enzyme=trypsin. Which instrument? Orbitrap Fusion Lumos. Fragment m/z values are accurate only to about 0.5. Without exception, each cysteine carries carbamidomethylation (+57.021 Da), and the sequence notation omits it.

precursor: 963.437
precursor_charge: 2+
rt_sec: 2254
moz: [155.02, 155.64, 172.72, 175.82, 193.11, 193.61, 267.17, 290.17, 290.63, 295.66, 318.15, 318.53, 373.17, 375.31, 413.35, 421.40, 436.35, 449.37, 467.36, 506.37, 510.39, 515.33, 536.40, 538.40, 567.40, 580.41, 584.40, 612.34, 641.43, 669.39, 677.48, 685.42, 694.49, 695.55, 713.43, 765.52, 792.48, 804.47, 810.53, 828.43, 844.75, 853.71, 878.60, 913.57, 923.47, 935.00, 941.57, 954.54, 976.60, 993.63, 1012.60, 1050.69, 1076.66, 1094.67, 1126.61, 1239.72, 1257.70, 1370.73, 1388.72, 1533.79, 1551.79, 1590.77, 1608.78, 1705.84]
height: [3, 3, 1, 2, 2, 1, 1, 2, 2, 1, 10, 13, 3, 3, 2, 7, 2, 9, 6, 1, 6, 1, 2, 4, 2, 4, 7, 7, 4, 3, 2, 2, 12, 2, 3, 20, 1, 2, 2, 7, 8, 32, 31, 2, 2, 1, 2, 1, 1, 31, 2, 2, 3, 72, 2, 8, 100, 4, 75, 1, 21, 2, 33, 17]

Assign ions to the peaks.
193.11 a(2)
318.15 b(3)
375.31 b(4)
449.37 y(3)-H2O
467.36 y(3)
510.39 a(5)
538.40 b(5)
580.41 y(4)
641.43 a(6)
669.39 b(6)
694.49 y(5)
695.55 y(5) M+1
765.52 y(6)
853.71 y(14)++
878.60 y(7)
993.63 y(8)
1076.66 y(9)-H2O
1094.67 y(9)
1239.72 y(10)-H2O
1257.70 y(10)
1370.73 y(11)-H2O
1388.72 y(11)
1533.79 y(12)-H2O
1551.79 y(12)
1608.78 y(13)
1705.84 y(14)

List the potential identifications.
#1 GYPGYMYTDLANLYER 99%

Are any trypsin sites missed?
Zero.

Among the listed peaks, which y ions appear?
y3, y4, y5, y6, y7, y8, y9, y10, y11, y12, y13 and y14.

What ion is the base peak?
m/z: 1257.70 | Ion: y(10) | Description: the last 10 residues (YTDLANLYER), charge 1+